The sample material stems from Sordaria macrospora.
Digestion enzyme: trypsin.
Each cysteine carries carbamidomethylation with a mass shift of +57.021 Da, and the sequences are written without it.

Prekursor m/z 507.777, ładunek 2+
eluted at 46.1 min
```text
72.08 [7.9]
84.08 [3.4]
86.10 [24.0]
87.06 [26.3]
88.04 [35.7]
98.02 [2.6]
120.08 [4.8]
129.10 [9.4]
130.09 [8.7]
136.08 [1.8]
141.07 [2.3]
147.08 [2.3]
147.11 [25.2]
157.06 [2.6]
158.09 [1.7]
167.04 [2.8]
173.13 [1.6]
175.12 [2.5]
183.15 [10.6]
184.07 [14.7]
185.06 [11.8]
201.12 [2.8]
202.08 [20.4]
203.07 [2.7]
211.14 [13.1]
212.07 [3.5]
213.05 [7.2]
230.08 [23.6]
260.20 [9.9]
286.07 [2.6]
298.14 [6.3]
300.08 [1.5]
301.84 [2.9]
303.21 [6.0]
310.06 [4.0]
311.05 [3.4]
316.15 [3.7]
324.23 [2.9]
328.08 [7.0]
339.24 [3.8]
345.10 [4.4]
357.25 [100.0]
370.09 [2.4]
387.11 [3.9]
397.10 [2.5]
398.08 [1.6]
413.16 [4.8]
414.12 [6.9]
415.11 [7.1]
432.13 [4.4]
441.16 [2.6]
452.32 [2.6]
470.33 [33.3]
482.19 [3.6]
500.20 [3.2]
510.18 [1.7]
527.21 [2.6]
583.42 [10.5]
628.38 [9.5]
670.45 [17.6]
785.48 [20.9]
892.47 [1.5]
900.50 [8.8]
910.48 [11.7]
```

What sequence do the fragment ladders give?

The precursor at m/z 507.777, charge 2+, has a neutral mass of 1013.539 Da.

The y series is read from the C-terminus and starts from water plus a proton (19.018):
y1 147.11: +128.09 = K
y2 260.20: +113.09 = L/I
y3 357.25: +97.05 = P
y4 470.33: +113.08 = L/I
y5 583.42: +113.09 = L/I
y6 670.45: +87.03 = S
y7 785.48: +115.03 = D
y8 900.50: +115.02 = D
The whole peptide (MH+) lies 114.05 above the last y ion, matching N

b series, read from the N-terminus, starting from a proton (1.007):
b2 230.08: +229.07 = a gap consistent with D + N
b3 345.10: +115.02 = D
b4 432.13: +87.03 = S

Match: NDDSILPLK, calculated mass 1013.539 Da. These steps cannot tell L from I.

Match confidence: high, 99%
What each peak is: imm(K-NH3) 84.08, imm(L/I) 86.10, a1 87.06, imm(D) 88.04, y1-H2O 129.10, y1-NH3 130.09, y1 147.11, int(SI-CO) 173.13, int(LP-CO) 183.15, int(DS-H2O) 185.06, int(SI) 201.12, a2 202.08, int(DS) 203.07, int(LP) 211.14, b2-H2O 212.07, b2-NH3 213.05, b2 230.08, y2 260.20, int(DSI-H2O) 298.14, int(DSI) 316.15, int(ILP) 324.23, b3-NH3 328.08, y3-H2O 339.24, b3 345.10, y3 357.25, b4-H2O 414.12, b4-NH3 415.11, b4 432.13, y4-H2O 452.32, y4 470.33, b5-H2O 527.21, y5 583.42, y6 670.45, y7 785.48, y8 900.50